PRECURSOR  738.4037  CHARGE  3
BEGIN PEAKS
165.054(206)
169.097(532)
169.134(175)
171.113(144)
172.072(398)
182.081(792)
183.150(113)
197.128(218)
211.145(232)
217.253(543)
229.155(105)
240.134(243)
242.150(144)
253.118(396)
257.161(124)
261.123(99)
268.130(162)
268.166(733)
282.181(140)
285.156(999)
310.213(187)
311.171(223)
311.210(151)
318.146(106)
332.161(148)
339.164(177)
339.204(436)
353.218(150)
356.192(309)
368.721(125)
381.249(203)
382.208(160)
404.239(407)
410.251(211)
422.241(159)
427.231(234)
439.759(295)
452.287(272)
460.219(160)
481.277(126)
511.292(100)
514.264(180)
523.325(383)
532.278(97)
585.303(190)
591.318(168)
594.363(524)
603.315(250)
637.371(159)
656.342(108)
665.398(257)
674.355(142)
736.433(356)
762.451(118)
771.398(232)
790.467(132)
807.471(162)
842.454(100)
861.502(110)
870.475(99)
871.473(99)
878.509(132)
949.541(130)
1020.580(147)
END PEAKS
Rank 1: NGLAAPLVAAAAPVAYTAPAVAAY, 99%
PTMs: none
Formula: C103H161N25O29
Matched intensity: 55%
Bonds covered: 13 of 23
Neutral mass: 2212.189 Da
Order not fixed by the main ion series: N1-G2, P6-L7, P13-A18, P19-A22
Matched peaks:
182.081 y1
253.118 y2
591.318 y6
172.072 b2
285.156 b3
356.192 b4
427.231 b5
637.371 b7
736.433 b8
807.471 b9
878.509 b10
949.541 b11
1020.580 b12
268.130 b3-NH3
339.164 b4-NH3
257.161 a3
240.134 int. AAP
242.150 int. GLA
268.166 int. APV
282.181 int. APL
310.213 int. PLV
311.171 int. AAAP
339.204 int. AAPV
353.218 int. LAAP
381.249 int. APLV
452.287 int. PLVAA
523.325 int. PLVAAA
532.278 int. PVAYT
603.315 int. PVAYTA

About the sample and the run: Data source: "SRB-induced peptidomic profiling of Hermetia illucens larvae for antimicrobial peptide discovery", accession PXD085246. Species sampled: Hermetia illucens. Experimental condition: material: whole larvae; time: fifth-instar larvae, 24 h after challenge; treatment: untreated control; extract: 8 M urea lysate, ultrafiltration filtrate (peptides). The experiment did not involve protease digestion of the sample. MS2 spectra: HCD, acquired on Q Exactive HF-X.